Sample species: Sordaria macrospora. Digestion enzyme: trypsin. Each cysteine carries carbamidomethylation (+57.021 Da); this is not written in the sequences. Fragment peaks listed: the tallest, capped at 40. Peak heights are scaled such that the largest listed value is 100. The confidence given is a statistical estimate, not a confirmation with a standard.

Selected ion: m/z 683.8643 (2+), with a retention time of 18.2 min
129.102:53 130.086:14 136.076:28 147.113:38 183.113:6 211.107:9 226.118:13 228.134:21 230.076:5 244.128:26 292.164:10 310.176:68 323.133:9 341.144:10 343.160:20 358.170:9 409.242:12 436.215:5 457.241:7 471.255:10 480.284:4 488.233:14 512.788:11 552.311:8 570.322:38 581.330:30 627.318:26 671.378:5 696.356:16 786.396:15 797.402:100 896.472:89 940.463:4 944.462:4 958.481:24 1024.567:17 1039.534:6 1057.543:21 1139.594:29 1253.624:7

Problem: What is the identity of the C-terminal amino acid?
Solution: Residue: lysine (K).

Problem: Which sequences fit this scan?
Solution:
1) INDKVTDTAVYK (very high)

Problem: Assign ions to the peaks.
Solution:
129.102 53 y1-H2O
130.086 14 y1-NH3
136.076 28 imm(Y)
147.113 38 y1
183.113 6 none
211.107 9 b2-NH3
226.118 13 none
228.134 21 b2
230.076 5 internal-ND
244.128 26 internal-DK
292.164 10 y2-H2O
310.176 68 y2
323.133 9 none
341.144 10 none
343.160 20 b3
358.170 9 internal-NDK
409.242 12 y3
436.215 5 none
457.241 7 internal-NDKV
471.255 10 b4
480.284 4 y4
488.233 14 none
512.788 11 y9^2
552.311 8 b5-H2O
570.322 38 b5
581.330 30 y5
627.318 26 y11^2
671.378 5 b6
696.356 16 y6
786.396 15 b7
797.402 100 y7
896.472 89 y8
940.463 4 b9-H2O
944.462 4 none
958.481 24 b9
1024.567 17 y9
1039.534 6 b10-H2O
1057.543 21 b10
1139.594 29 y10
1253.624 7 y11